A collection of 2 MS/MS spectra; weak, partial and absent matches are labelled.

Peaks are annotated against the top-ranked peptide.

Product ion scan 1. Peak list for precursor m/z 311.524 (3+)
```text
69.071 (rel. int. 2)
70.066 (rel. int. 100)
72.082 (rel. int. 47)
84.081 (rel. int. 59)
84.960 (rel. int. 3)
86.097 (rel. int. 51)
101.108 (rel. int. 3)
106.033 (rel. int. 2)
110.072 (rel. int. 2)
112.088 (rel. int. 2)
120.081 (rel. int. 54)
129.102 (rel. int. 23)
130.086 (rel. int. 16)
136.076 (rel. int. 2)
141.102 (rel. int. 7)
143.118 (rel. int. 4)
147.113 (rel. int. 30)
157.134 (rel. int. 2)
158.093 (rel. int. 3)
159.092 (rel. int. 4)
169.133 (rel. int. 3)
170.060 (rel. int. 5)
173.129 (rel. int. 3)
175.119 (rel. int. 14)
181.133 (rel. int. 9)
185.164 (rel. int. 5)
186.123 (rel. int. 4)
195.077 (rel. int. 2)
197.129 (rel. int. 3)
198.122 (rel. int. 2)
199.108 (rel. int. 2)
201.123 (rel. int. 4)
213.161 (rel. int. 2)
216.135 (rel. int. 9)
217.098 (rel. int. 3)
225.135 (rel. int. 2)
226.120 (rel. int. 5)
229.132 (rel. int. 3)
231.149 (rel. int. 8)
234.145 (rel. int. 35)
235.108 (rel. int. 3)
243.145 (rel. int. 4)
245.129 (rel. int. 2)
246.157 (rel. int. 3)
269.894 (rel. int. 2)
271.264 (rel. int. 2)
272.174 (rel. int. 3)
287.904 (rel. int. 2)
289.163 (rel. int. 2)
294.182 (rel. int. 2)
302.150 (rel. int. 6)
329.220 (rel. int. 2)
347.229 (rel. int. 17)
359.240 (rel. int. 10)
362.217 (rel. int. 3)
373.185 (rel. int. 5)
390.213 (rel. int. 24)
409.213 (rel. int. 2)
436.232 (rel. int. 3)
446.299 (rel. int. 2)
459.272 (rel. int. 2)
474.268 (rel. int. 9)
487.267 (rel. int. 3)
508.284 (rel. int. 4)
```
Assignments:
y1 147.113
y2 234.145
y3 347.229
y4 446.299
b1 186.123
b2 243.145
b3 390.213
b4 487.267
y1-H2O 129.102
y1-NH3 130.086
y2-H2O 216.135
y3-H2O 329.220
b2-H2O 225.135
b2-NH3 226.120
b3-NH3 373.185
a3 362.217
a4 459.272
int PV-CO 169.133
int LS-CO 173.129
int VL-CO 185.164
int PV 197.129
int LS 201.123
int VL 213.161
int FP 245.129
int GFP 302.150
P immonium 70.066
V immonium 72.082
K-NH3 immonium 84.081
L/I immonium 86.097
K immonium 101.108
F immonium 120.081
Hits:
- [+57.0215]-KGFPVLSK, medium
- K[+57.0215]GFPVLSK, very low

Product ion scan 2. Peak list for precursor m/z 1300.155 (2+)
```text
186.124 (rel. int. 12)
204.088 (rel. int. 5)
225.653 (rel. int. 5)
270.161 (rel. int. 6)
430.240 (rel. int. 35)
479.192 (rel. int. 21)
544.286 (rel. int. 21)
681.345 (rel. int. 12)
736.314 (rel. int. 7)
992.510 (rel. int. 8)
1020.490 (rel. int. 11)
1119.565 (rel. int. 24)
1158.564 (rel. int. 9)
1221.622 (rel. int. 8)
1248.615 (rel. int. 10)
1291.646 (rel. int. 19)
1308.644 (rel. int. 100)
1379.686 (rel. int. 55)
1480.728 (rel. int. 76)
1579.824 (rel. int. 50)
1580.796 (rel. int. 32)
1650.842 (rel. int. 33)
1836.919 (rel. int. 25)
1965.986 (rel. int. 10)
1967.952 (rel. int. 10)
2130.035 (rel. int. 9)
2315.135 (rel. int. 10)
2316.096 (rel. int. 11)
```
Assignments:
y4 430.240
y5 544.286
y6 681.345
y12 1308.644
y13 1379.686
y14 1480.728
y15 1579.824
y16 1650.842
y17 1836.919
y18 1965.986
y20 2315.135
b1 186.124
b7 1020.490
b8 1119.565
b10 1291.646
int WYE 479.192
Hits:
- [+57.0215]-KVWYEWAVTAPVC[+57.0215]SAIHNPTGR, low
- K[+57.0215]VWYEWAVTAPVC[+57.0215]SAIHNPTGR, very low

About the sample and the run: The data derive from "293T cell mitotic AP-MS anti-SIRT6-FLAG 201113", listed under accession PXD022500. The analysed material came from Homo sapiens. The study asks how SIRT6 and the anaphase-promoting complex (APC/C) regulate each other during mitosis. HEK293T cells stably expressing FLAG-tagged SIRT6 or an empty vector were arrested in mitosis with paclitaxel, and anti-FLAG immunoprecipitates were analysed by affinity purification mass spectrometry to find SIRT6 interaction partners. Paclitaxel-arrested 293T cells lysed, anti-FLAG immunoprecipitation, SDS-PAGE, in-gel tryptic digestion; nano-LC C18 120 min gradient, Q Exactive HF-X DDA, ion trap CID MS/MS; Sequest HT/Proteome Discoverer and SAINT scoring. Conditions of this sample: strain: HEK293T; material: cells; treatment: paclitaxel (mitotic arrest); time: mitosis; medium: DMEM with 10% fetal bovine serum; extract: anti-FLAG immunoprecipitation, in-gel digest. Digest: trypsin. Which fragmentation method? HCD.